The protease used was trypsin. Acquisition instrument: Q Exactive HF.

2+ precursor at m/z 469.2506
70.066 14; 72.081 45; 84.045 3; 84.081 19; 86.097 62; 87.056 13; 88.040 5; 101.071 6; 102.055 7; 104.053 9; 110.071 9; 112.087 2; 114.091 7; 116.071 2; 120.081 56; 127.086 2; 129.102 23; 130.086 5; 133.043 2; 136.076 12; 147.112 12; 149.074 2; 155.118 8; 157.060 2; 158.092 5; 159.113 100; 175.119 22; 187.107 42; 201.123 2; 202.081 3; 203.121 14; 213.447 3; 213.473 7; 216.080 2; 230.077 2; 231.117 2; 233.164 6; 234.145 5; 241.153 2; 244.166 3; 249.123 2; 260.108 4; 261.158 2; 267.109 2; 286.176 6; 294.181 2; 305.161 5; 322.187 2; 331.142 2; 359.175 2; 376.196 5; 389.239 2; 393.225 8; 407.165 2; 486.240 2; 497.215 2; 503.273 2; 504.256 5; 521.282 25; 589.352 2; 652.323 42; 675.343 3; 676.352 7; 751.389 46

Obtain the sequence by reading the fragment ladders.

Precursor neutral mass is 936.487 Da (m/z 469.2506, charge state 2+).

With water plus a proton (19.018) as the starting point, the y ladder from the C-terminus reads:
y1 175.119: +156.101 = R
y2 322.187: +147.068 = F
y3 393.225: +71.038 = A
y4 521.282: +128.057 = Q
y5 652.323: +131.041 = M
y6 751.389: +99.066 = V
From the last y ion to the whole peptide (MH+): 186.10 = a gap that could be S + V

b ladder, read from the N-terminal end, beginning with a proton (1.007):
b2 187.107: +186.100 = a gap that could be S + V
b3 286.176: +99.069 = V

That gives [186.100]VMQAFR; these steps do not settle the rest.

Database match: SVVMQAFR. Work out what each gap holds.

186.100 = SV (calculated 186.100)
The peptide's calculated mass is 936.485 Da.

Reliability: very high, 99%
Fragment assignments: a2 = 159.113, imm. F = 120.081, y6 = 751.389, imm. V = 72.081, b2 = 187.107, y5 = 652.323, y4 = 521.282, y1 = 175.119, int(VM-CO) = 203.121, imm. M = 104.053, y3 = 393.225, imm. Q = 101.071, b3 = 286.176, y2-NH3 = 305.161, y6++ = 376.196, y4-NH3 = 504.256, y1-NH3 = 158.092, int(MQ) = 260.108, imm. Q-NH3 = 84.045, int(MQA) = 331.142, int(VMQ) = 359.175, y2 = 322.187, int(VM) = 231.117, imm. R-NH3 = 112.087, y4-H2O = 503.273